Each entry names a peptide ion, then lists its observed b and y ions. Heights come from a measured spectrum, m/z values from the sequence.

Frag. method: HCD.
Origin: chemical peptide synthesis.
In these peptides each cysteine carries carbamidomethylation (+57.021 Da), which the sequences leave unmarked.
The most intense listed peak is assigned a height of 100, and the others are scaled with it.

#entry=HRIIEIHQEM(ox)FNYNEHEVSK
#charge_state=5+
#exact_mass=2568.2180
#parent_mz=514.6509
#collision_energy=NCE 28
"Ion m/z","height %","Ion"
"147.113","47","y1"
"234.145","42","y2"
"260.671","5","b4(2+)"
"300.161","37","y5(2+)"
"300.512","19","b7(3+)"
"325.193","26","b5(2+)"
"333.213","23","y3"
"343.198","47","b8(3+)"
"381.735","7","b6(2+)"
"386.212","100","b9(3+)"
"421.704","14","y7(2+)"
"435.224","81","b10(3+)"
"450.264","86","b7(2+)"
"462.256","51","y4"
"484.247","5","b11(3+)"
"503.235","51","y8(2+)"
"522.261","40","b12(3+)"
"557.575","7","y13(3+)"
"560.257","51","y9(2+)"
"576.616","12","b13(3+)"
"578.815","51","b9(2+)"
"599.315","56","y5"
"633.791","35","y10(2+)"
"649.378","33","b5"
"652.332","65","b10(2+)"
"707.309","14","y11(2+)"
"725.867","28","b11(2+)"
"728.357","26","y6"
"746.345","35","b17(3+)"
"762.462","70","b6"
"771.830","16","y12(2+)"
"779.367","7","b18(3+)"
"782.888","40","b12(2+)"
"842.400","26","y7"
"864.420","5","b13(2+)"
"921.441","5","b14(2+)"
"1005.464","14","y8"

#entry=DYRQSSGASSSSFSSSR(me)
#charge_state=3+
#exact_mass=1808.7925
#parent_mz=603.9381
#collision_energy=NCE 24
"Ion m/z","height %","Ion"
"189.135","2","y1"
"276.167","3","y2"
"299.153","9","y5(2+)"
"342.669","6","y6(2+)"
"363.199","20","y3"
"386.185","9","y7(2+)"
"397.675","3","b7(2+)"
"429.701","11","y8(2+)"
"433.194","29","b8(2+)"
"450.231","79","y4"
"473.217","9","y9(2+)"
"476.710","35","b9(2+)"
"520.226","12","b10(2+)"
"563.257","7","b4"
"563.742","6","b11(2+)"
"597.299","100","y5"
"607.258","7","b12(2+)"
"650.289","6","b5"
"680.792","3","b13(2+)"
"684.331","85","y6"
"688.308","3","y14(2+)"
"724.308","3","b14(2+)"
"737.321","12","b6"
"766.358","3","y15(2+)"
"771.363","65","y7"
"794.343","19","b7"
"858.395","32","y8"
"865.380","51","b8"
"945.427","20","y9"
"952.412","28","b9"
"1039.444","18","b10"
"1126.476","3","b11"
"1213.508","7","b12"

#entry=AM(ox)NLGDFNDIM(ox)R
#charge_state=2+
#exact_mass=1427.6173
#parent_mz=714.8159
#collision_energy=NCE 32
"Ion m/z","height %","Ion"
"175.119","15","y1"
"219.080","84","b2"
"322.154","12","y2"
"333.123","100","b3"
"435.238","19","y3"
"446.207","16","b4"
"503.228","2","b5"
"548.758","2","y9(2+)"
"550.265","10","y4"
"618.255","2","b6"
"664.308","17","y5"
"811.377","31","y6"
"926.404","17","y7"
"983.425","95","y8"
"1096.509","16","y9"
"1107.478","1","b10"
"1210.552","30","y10"

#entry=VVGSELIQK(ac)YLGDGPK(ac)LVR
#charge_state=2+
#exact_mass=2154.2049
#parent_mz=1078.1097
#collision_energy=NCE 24
"Ion m/z","height %","Ion"
"175.119","24","y1"
"199.144","2","b2"
"256.166","2","b3"
"274.187","18","y2"
"343.198","2","b4"
"387.271","16","y3"
"472.240","7","b5"
"585.324","29","b6"
"654.430","16","y5"
"698.408","30","b7"
"711.451","62","y6"
"729.409","3","y12(2+)"
"785.951","2","y13(2+)"
"826.467","39","b8"
"842.493","2","y14(2+)"
"883.500","100","y8"
"907.015","2","y15(2+)"
"979.041","6","y17(2+)"
"996.584","80","y9"
"1028.575","2","y18(2+)"
"1159.636","91","b10"
"1272.720","21","b11"
"1329.753","42","y11"
"1444.768","6","b13"
"1457.811","54","y12"
"1501.790","3","b14"
"1570.895","18","y13"
"1683.979","6","y14"
"1768.948","2","b16"
"1981.100","1","b18"

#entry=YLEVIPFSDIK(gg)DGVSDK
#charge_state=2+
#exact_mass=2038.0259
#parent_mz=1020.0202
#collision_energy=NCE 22
"Ion m/z","height %","Ion"
"277.155","4","b2"
"349.172","4","y3"
"406.197","14","b3"
"505.262","42","y5"
"618.350","37","b5"
"620.289","3","y6"
"711.349","12","y12(2+)"
"767.891","7","y13(2+)"
"817.425","3","y14(2+)"
"881.947","8","y15(2+)"
"938.489","1","y16(2+)"
"975.511","2","y8"
"1064.530","1","b9"
"1090.537","2","y9"
"1177.570","3","y10"
"1324.638","2","y11"
"1419.752","1","b11"
"1421.691","100","y12"
"1534.779","10","y13"
"1633.843","1","y14"